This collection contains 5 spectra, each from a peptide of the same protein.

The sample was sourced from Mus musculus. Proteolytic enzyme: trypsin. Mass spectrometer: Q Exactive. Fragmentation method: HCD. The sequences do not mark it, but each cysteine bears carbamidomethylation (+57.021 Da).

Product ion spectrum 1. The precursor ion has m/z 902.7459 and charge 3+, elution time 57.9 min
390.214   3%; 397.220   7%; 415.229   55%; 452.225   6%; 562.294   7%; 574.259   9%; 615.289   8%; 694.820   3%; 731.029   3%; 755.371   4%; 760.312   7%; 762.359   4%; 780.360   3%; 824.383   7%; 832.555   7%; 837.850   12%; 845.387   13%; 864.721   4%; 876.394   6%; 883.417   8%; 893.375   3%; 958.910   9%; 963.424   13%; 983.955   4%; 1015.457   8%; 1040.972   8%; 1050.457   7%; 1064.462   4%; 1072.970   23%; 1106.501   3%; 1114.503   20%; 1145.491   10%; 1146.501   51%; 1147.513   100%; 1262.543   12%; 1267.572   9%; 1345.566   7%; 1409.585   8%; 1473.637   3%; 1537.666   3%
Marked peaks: y3 (452.225), y4 (615.289), y5 (762.359), y6 (876.394), y7 (963.424), y8 (1050.457), y9 (1147.513), y9++ (574.259), y10 (1262.543), y11 (1409.585), y13++ (837.850), y15++ (958.910), y16++ (1015.457), y17++ (1072.970), y18++ (1146.501), y19++ (1267.572), y19+++ (845.387), b3 (415.229), b4 (562.294), b12++ (780.360), y12-CH4SO (1473.637), y12-H2O++ (760.312), y14-H2O++ (893.375), y17-CH4SO++ (1040.972), y17-NH3++ (1064.462), y18-CH4SO++ (1114.503), b3-H2O (397.220), int. K(gg)F (390.214)
Ranked matches:
  TAK(gg)FDILEHQM(ox)DPSSNFYNYR [99%]

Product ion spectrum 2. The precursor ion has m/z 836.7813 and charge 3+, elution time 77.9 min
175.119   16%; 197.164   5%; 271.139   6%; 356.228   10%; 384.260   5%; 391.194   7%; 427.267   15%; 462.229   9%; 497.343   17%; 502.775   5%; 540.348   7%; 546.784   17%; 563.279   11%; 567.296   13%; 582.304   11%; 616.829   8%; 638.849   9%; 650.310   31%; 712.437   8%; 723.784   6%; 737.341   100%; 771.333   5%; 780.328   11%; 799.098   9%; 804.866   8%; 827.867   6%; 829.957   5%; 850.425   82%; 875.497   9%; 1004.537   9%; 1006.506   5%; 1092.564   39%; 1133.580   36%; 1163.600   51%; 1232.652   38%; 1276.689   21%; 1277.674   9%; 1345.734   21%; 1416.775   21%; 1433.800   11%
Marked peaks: y1 (175.119), y3 (391.194), y4 (462.229), y5 (563.279), y6 (650.310), y7 (737.341), y8 (850.425), y9 (1092.564), y9++ (546.784), y10 (1163.600), y10++ (582.304), y11 (1276.689), y11++ (638.849), y17++ (1006.506), b4 (384.260), b5 (497.343), b7 (712.437), b8 (875.497), b9 (1004.537), b9++ (502.775), b10 (1133.580), b10++ (567.296), b11 (1232.652), b11++ (616.829), b12 (1345.734), b13 (1416.775), b14++ (829.957), int. K(gg)L (356.228), int. LAK(gg) (427.267), int. LAK(gg)L (540.348)
Ranked matches:
  KLAALSQYEEVLAK(gg)LSSTATDR [99%]

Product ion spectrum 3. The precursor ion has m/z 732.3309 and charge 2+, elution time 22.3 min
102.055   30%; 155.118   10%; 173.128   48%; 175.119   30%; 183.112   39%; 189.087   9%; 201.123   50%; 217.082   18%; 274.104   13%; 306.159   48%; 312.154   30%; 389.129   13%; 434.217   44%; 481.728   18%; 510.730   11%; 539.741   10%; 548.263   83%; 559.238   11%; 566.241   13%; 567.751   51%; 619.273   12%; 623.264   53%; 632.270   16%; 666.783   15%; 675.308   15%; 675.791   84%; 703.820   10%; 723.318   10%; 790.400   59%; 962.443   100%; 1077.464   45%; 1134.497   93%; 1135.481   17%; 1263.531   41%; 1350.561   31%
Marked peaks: y1 (175.119), y2 (306.159), y3 (434.217), y4 (548.263), y5 (790.400), y7 (962.443), y7++ (481.728), y8 (1077.464), y9 (1134.497), y9++ (567.751), y10 (1263.531), y10++ (632.270), y11 (1350.561), y11++ (675.791), b2 (201.123), b6 (559.238), y10-H2O++ (623.264), y11-H2O++ (666.783), b2-H2O (183.112), b3-H2O (312.154), a2 (173.128), p-H2O++ (723.318), int. SE-CO (189.087), int. SE (217.082), int. SEG (274.104), int. SEGD (389.129), imm. E (102.055)
Ranked matches:
  LSEGDGDK(gg)NQMR [99%]

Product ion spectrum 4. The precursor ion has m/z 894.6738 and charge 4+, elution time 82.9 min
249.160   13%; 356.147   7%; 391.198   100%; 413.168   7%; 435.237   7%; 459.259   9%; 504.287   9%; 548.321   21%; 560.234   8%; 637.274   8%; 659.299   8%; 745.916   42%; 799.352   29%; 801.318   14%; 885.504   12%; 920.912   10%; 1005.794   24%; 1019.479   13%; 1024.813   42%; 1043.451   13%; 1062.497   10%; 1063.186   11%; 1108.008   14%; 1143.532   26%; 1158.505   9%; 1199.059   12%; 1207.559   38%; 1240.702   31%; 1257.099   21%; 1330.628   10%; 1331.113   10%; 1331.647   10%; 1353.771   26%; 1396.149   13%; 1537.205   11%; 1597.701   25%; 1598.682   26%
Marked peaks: y6 (801.318), y7 (1043.451), y8 (1158.505), y12 (1597.701), y12++ (799.352), y14++ (920.912), y17++ (1108.008), y18++ (1143.532), y19++ (1207.559), y20++ (1257.099), y21++ (1330.628), y24+++ (1005.794), y25+++ (1024.813), b3 (391.198), b4 (504.287), b26+++ (1062.497), y19-NH3++ (1199.059), int. PEE (356.147), int. GPEE (413.168)
Ranked matches:
  LNYIGPEEFVQAFVQKDPLDNDK(gg)SCYSER [98%]

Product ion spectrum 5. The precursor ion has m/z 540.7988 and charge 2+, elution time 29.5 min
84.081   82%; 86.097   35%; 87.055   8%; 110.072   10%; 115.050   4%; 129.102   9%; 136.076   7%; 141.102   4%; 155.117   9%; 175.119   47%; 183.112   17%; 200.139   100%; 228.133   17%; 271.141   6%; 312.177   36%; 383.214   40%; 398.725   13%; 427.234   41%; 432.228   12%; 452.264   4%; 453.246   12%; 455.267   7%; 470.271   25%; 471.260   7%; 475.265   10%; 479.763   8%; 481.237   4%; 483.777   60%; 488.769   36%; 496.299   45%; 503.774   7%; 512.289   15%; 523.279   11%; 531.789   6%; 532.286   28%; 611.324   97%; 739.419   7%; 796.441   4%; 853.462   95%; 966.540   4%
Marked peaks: y1 (175.119), y2 (312.177), y3 (383.214), y4 (496.299), y5 (611.324), y6 (853.462), y6++ (427.234), y7 (966.540), y7++ (483.777), b2 (228.133), b3 (470.271), y7-NH3++ (475.265), b3-H2O (452.264), b3-NH3 (453.246), a1 (87.055), a2 (200.139), p-H2O++ (531.789), p-NH3++ (532.286), imm. L/I (86.097), imm. H (110.072)
Ranked matches:
  NLK(gg)DLAHR [99%]

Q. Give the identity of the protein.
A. Ras-GEF domain-containing family member 1B (Rasgef1b, Q8JZL7).

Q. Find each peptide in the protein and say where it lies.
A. LSEGDGDKNQMR (93-104), NLKDLAHR (133-140), KLAALSQYEEVLAKLSSTATDR (163-184), LNYIGPEEFVQAFVQKDPLDNDKSCYSER (221-249), TAKFDILEHQMDPSSNFYNYR (329-349).

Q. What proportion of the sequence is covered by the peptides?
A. Covered residues: 92/473 (19%).